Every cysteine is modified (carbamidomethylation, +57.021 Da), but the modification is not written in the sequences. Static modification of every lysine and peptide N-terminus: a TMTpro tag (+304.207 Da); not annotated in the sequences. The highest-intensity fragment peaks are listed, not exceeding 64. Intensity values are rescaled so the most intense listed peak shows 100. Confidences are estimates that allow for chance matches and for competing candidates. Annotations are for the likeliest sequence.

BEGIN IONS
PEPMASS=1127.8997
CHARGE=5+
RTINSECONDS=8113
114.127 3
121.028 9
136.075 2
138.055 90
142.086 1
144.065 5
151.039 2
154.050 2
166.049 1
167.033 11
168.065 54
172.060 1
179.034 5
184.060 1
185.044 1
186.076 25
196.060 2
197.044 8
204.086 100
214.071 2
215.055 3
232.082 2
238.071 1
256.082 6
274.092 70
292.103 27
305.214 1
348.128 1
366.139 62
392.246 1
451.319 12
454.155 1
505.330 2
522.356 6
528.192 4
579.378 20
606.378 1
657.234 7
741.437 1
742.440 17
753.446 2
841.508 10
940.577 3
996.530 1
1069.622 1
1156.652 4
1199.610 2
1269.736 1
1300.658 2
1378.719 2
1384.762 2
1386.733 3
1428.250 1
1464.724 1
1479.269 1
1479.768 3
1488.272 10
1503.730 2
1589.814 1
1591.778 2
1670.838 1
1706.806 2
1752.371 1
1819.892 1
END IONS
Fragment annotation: imm Y at 136.075, HexNAc fragment oxonium at 138.055, HexNAc fragment oxonium at 144.065, HexNAc-2H2O oxonium at 168.065, HexNAc-H2O oxonium at 186.076, HexNAc oxonium at 204.086, NeuAc-H2O oxonium at 274.092, NeuAc oxonium at 292.103, intact tag at 305.214, HexHexNAc oxonium at 366.139, b1 at 392.246, y1 at 451.319, b2 at 505.330, y2 at 522.356, Hex2HexNAc oxonium at 528.192, y3 at 579.378, b3 at 606.378, HexHexNAcNeuAc oxonium at 657.234, y4 at 742.440, b4 at 753.446, y5 at 841.508, y6 at 940.577, b6 at 996.530, y7 at 1069.622, y8 at 1156.652, y9 at 1269.736, y10 at 1384.762, Y0++ at 1386.733, Y1++ at 1488.272, b10 at 1503.730, Y2++ at 1589.814, Y3++ at 1670.838
ID: SITFN[Glycan:HexNAc5Hex6NeuAc3]ETYQDISEVVYGAK selected as M+2 (90%)
Chemical formula: C222[13C]14H372N32[15N]4O119
Intensity explained: 87%
Bonds covered: 15 of 18
Precursor neutral mass: 5634.462 Da (M+2 peak)

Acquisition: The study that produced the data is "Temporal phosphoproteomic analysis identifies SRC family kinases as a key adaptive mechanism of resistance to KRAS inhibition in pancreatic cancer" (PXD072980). The sample was taken from Homo sapiens. Experimental condition: strain: SW1990; material: pancreatic cancer cells. enzyme=trypsin. Instrument = Orbitrap Exploris 480; fragmentation = HCD.